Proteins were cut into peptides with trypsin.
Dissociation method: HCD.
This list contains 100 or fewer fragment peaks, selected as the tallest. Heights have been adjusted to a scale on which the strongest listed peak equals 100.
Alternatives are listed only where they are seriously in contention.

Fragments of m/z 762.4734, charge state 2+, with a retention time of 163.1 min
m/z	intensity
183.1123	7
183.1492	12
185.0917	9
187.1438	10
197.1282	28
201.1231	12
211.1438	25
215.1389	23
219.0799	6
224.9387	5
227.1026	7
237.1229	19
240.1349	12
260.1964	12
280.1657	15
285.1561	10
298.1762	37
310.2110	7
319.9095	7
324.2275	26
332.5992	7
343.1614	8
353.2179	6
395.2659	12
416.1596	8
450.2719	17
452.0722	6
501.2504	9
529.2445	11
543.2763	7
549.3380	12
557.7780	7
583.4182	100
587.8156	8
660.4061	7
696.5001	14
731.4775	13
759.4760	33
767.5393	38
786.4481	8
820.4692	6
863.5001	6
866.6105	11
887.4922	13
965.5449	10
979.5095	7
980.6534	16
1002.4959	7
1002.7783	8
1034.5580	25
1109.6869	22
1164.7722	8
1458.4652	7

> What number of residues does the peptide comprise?
Residues: 14.

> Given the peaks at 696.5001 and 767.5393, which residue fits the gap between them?
The gap is 71.0392, which matches alanine (A), residue mass 71.0371.

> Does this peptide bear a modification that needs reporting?
No reportable modification.

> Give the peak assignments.
260.20 (y2); 583.42 (y5); 696.50 (y6); 767.54 (y7); 866.61 (y8); 980.65 (y9); 1109.69 (y10); 215.14 (b2); 197.13 (b2-18); 298.18 (b3-18); 187.14 (a2); 183.11 (internal TV-18); 183.15 (internal IP-28); 201.12 (internal TV); 211.14 (internal IP); 285.16 (internal NVA); 324.23 (internal IPL); 343.16 (internal VEN); 395.27 (internal AIPL)

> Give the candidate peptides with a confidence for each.
* LTTVENVAIPLILK (0.99)